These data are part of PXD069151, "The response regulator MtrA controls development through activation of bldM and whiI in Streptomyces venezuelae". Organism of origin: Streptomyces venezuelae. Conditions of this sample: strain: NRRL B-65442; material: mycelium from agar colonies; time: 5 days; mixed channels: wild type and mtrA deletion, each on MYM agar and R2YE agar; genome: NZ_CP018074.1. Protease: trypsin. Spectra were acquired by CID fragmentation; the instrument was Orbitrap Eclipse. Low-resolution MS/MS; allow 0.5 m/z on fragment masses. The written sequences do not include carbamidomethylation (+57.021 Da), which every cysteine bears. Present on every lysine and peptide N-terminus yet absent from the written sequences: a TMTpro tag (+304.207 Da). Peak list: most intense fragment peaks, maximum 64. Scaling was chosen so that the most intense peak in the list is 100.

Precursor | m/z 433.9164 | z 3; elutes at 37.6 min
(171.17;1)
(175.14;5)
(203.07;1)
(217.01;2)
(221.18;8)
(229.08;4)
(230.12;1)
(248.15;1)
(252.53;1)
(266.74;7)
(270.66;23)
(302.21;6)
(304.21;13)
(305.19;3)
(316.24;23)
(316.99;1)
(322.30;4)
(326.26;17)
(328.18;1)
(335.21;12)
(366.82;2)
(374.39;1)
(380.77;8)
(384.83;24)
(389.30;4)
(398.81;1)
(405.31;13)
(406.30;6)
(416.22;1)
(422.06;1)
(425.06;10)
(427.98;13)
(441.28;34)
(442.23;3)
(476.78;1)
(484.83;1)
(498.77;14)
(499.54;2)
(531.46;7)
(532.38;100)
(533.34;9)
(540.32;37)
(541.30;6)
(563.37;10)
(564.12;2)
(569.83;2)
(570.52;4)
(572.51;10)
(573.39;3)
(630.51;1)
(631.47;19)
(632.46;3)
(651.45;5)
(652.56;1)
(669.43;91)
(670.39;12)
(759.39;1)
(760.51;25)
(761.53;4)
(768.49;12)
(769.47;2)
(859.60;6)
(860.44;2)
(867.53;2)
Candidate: QVVEVHER (0.99)
Molecular formula: C50[13C]7H95N15[15N]2O17; Share of listed intensity explained: 84%; Backbone bonds with an ion: 7 of 7; Protein match: GNAT family N-acetyltransferase (DEJ46_36615, A0A5P2B208); Species: Streptomyces venezuelae; Stretches of unproven order: none
Assignments:
* 532.38 = b2+
* 669.43 = y5+
* 540.32 = y4+
* 441.28 = y3+
* 760.51 = b4+
* 384.83 = y6++
* 316.24 = b3++
* 270.66 = y4++
* 631.47 = b3+
* 326.26 = y5-H2O++
* 498.77 = b6++
* 304.21 = y2+
* 405.31 = a1+
* 427.98 = precursor-H2O+++
* 335.21 = y5++
* 670.39 = y5+ M+1
* 768.49 = y6+
* 563.37 = b7++
* 533.34 = b2+ M+1
* 221.18 = y3++
* 380.77 = b4++
* 541.30 = y4+ M+1
* 859.60 = b5+
* 175.14 = y1+
* 761.53 = b4+ M+1
* 442.23 = y3+ M+1
* 632.46 = b3+ M+1
* 769.47 = y6+ M+1
* 860.44 = b5+ M+1
* 867.53 = y7+